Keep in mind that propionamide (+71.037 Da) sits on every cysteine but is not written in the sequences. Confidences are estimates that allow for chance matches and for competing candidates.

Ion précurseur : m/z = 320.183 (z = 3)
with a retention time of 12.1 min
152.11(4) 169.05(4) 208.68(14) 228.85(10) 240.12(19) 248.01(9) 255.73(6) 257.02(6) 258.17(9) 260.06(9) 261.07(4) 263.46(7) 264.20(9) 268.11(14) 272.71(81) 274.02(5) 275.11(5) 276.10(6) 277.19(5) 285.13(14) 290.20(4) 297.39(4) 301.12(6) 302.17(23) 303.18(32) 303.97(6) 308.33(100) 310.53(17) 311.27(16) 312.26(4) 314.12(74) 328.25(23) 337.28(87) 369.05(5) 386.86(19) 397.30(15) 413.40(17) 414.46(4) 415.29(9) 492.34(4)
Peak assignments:
303.18	y2 +RK
337.28	y5^2 +EQI
386.86	y6^2 +V
285.13	y2-H2O
169.05	b2-H2O
268.11	b3-H2O
258.17	a3 or y6^3
415.29	y7^2 or b4
314.12	precursor-H2O^3
What it could be:
* EGVEQIRK (0.98)
Mods: none
Formula: C40H71N13O14
Theoretical neutral mass: 957.5243 Da
Share of listed intensity explained: 37%
Backbone bonds with an ion: 3 of 7
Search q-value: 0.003
Order not fixed by the main ion series: E1-G2, E4-I6, R7-K8

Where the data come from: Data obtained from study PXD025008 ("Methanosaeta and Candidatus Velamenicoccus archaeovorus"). The protease here was trypsin. The measurements used LTQ Orbitrap Velos as the mass spectrometer and CID for fragmentation. Fragment m/z values are accurate only to about 0.5.